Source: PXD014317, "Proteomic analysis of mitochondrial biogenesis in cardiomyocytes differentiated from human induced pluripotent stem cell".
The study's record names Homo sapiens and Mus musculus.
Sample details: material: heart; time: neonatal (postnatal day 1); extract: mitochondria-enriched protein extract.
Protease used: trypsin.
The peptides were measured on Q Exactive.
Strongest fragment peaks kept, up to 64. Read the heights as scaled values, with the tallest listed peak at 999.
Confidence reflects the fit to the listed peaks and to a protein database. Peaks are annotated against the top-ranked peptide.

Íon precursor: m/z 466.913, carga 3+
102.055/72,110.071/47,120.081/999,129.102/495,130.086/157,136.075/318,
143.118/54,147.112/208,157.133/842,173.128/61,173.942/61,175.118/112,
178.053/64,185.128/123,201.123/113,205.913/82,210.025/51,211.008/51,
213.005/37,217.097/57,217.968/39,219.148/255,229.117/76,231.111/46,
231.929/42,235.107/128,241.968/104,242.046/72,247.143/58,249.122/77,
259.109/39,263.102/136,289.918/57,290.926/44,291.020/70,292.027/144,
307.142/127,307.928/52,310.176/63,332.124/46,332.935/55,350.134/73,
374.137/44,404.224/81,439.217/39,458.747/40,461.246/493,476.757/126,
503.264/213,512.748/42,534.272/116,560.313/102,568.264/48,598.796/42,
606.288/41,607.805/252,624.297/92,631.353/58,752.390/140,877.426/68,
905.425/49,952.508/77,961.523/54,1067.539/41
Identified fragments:
102.055	Imm-E
120.081	Imm-F
129.102	y1-H2O
130.086	y1-NH3
136.075	Imm-Y
147.112	y1
157.133	a2
173.128	int SL-CO
185.128	b2
201.123	int SL
235.107	int AY
263.102	int FD
310.176	y2
332.124	int FDS-H2O
350.134	int FDS
476.757	y8²⁺
534.272	y9²⁺
598.796	y10-H2O²⁺
606.288	y5-H2O
607.805	y10²⁺
624.297	y5
752.390	y6
952.508	y8
1067.539	y9
Peptide call: AIFDSLKENAYK
Conf.: high
Competing matches: -
Intensity explained: 59%
Backbone bonds with an ion: 7 of 11
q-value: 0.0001
Protein: Ankyrin repeat domain-containing protein 1 (Ankrd1, Q9CR42)
Measured neutral mass: 1397.717 Da